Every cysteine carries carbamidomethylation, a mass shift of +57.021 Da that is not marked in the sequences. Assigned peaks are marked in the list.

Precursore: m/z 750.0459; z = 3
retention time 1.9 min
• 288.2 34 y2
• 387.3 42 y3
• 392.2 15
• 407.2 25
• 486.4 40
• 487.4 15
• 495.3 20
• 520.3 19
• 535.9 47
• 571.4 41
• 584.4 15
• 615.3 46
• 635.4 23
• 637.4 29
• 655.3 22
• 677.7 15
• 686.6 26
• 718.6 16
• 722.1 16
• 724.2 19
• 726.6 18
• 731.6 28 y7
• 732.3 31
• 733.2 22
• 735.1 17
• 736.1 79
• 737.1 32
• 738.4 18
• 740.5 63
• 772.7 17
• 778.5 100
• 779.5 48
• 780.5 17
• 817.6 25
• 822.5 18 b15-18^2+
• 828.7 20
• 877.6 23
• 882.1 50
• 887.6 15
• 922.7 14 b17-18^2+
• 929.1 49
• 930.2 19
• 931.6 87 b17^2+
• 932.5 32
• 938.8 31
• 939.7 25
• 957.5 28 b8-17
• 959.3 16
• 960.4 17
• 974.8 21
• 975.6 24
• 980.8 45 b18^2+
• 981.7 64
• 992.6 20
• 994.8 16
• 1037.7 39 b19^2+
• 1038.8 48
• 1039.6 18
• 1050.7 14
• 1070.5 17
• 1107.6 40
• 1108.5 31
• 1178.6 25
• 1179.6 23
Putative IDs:
  RNDEMQVTPADIFSGVTVLR: 80%

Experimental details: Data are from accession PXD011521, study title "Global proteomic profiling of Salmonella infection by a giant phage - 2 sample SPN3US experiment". The digesting enzyme was trypsin. Measurements were performed with LTQ Orbitrap Velos as the instrument. MS2 resolution: low (0.5 m/z tolerance).